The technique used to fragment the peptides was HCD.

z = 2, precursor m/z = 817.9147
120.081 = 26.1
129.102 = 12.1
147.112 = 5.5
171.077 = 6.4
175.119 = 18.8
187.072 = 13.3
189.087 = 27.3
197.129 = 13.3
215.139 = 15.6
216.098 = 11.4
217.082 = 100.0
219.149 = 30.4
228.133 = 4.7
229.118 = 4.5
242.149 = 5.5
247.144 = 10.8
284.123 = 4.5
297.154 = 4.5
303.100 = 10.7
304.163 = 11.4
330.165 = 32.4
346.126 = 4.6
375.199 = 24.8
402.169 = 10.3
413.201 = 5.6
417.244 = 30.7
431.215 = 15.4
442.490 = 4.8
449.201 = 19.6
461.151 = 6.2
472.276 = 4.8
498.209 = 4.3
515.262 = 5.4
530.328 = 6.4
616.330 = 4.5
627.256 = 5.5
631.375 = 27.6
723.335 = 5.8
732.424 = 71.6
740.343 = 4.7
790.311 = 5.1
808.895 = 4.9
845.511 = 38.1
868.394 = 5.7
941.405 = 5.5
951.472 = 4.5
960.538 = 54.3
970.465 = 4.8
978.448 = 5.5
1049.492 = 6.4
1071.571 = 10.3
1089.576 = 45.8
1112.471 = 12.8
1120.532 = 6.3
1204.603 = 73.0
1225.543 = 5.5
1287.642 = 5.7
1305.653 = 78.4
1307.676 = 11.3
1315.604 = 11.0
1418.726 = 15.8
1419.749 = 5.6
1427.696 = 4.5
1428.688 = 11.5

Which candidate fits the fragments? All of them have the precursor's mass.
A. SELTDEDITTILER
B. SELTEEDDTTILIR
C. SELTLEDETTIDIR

Pick A, SELTDEDITTILER.

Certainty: 90%
Fragment matches:
mz,ion
175.119,y1
189.087,a2
197.129,internal-LT-H2O
215.139,internal-LT
217.082,b2
229.118,internal-DI
304.163,y2
330.165,b3
346.126,internal-TDE
413.201,b4-H2O
417.244,y3
431.215,b4
461.151,internal-TDED
530.328,y4
631.375,y5
732.424,y6
790.311,b7
808.895,parent-H2O++
845.511,y7
960.538,y8
1071.571,y9-H2O
1089.576,y9
1204.603,y10
1287.642,y11-H2O
1305.653,y11
1418.726,y12